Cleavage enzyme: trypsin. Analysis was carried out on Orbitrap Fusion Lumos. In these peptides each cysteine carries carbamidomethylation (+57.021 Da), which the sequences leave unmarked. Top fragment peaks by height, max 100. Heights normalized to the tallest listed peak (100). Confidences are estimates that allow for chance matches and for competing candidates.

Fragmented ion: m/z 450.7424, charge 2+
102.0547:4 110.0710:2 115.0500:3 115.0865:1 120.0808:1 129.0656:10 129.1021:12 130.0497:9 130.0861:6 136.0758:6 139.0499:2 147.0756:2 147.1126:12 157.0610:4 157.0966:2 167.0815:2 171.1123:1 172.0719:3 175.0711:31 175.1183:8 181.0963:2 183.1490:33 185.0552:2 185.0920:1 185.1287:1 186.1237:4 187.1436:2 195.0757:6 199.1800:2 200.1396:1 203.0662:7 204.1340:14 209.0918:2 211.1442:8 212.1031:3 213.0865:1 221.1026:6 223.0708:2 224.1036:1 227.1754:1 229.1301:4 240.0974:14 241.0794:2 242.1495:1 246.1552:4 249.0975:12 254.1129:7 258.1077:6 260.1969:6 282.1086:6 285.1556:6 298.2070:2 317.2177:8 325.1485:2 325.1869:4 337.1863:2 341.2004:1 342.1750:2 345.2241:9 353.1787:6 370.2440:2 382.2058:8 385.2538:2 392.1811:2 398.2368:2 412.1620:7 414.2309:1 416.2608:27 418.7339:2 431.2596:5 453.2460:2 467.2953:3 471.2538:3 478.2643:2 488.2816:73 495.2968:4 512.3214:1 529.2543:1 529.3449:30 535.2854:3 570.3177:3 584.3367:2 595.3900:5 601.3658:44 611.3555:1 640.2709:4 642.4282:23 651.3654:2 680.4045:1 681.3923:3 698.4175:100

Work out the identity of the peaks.
147.1126 y1+, 204.1340 y2+, 317.2177 y3+, 431.2596 y4+, 488.2816 y5+, 601.3658 y6+, 698.4175 y7+, 203.0662 b2+, 129.1021 y1-H2O+, 130.0861 y1-NH3+, 186.1237 y2-H2O+, 414.2309 y4-NH3+, 471.2538 y5-NH3+, 584.3367 y6-NH3+, 681.3923 y7-NH3+, 341.2004 y7-NH3++, 185.0552 b2-H2O+, 282.1086 b3-H2O+, 175.0711 a2+, 157.0966 int(SP-CO), 167.0815 int(SP-H2O), 171.1123 int(IG), 172.0719 int(GN), 183.1490 int(PI-CO), 185.0920 int(SP), 211.1442 int(PI), 285.1556 int(IGN), 342.1750 int(GNLG), 382.2058 int(PIGN), 398.2368 int(IGNL)

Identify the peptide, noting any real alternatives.
DSPIGNLGK (prob. 99%)

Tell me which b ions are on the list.
b2.

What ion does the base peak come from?
That's y7+ at m/z 698.4175, in other words the last 7 residues (PIGNLGK), charge 1+.

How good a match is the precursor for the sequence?
Using the theoretical m/z of 450.7429, one obtains an error of -1.1 ppm.